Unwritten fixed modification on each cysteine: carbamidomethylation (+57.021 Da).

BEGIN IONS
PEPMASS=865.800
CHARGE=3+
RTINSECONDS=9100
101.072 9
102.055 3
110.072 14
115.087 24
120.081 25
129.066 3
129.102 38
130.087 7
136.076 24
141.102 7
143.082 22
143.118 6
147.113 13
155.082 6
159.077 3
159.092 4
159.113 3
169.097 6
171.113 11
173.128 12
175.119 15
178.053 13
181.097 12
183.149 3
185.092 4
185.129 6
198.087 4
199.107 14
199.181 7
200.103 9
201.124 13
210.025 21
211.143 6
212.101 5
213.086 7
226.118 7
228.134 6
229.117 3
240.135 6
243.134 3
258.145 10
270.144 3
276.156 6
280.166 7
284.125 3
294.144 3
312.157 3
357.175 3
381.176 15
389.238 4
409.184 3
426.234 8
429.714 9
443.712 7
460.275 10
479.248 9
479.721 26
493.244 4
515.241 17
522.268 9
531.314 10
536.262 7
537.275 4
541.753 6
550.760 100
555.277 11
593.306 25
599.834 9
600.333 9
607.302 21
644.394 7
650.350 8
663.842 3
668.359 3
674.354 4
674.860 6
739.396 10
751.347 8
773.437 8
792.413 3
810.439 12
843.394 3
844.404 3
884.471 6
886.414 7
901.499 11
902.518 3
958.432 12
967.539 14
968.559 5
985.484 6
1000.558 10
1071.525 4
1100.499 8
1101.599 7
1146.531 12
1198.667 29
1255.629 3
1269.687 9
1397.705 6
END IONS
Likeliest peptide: AAGGGSYKGHVDILAPTVQELAALEK
Conf.: very strong
Molecular formula: C115H187N31O37
Calculated mass: 2594.3704 Da
Cleavages seen: 18 of 25
Observed mass: 2594.378 Da
Order taken from the database: G4-H10
Fragment assignments: imm. Q = 101.072, imm. E = 102.055, imm. H = 110.072, a2 = 115.087, internal AG = 129.066, y1-H2O = 129.102, y1-NH3 = 130.087, imm. Y = 136.076, internal AP-CO = 141.102, b2 = 143.082, y1 = 147.113, internal AP = 169.097, internal PT-CO = 171.113, internal TV-CO = 173.128, internal PT-H2O = 181.097, internal LA = 185.129, internal PT = 199.107, b3 = 200.103, internal TV = 201.124, internal VQ = 228.134, internal DI = 229.117, internal EL = 243.134, y2-H2O = 258.145, internal APT = 270.144, y2 = 276.156, internal VQE = 357.175, y3 = 389.238, internal GHVD = 409.184, internal PTVQ = 426.234, b10++ = 443.712, y4 = 460.275, b11++ = 493.244, y5 = 531.314, b12-H2O++ = 541.753, b12++ = 550.760, internal PTVQE = 555.277, y11++ = 599.834, y11++ iso1 = 600.333, b13++ = 607.302, y6 = 644.394, b14++ = 663.842, internal PTVQEL = 668.359, y7 = 773.437, y8-NH3 = 884.471, b10 = 886.414, y8 = 901.499, b11 = 985.484, y9 = 1000.558, b12 = 1100.499, y10 = 1101.599, y11 = 1198.667, y12 = 1269.687, b15 = 1397.705

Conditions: The sample derives from Homo sapiens. Recorded for this sample: material: peripheral blood mononuclear cells; treatment: inflammatory stimulation; extract: cytoplasmic protein fraction; method: Q Exactive, shotgun LC-MS/MS. The proteins underwent trypsin digestion. The technique used to fragment the peptides was HCD.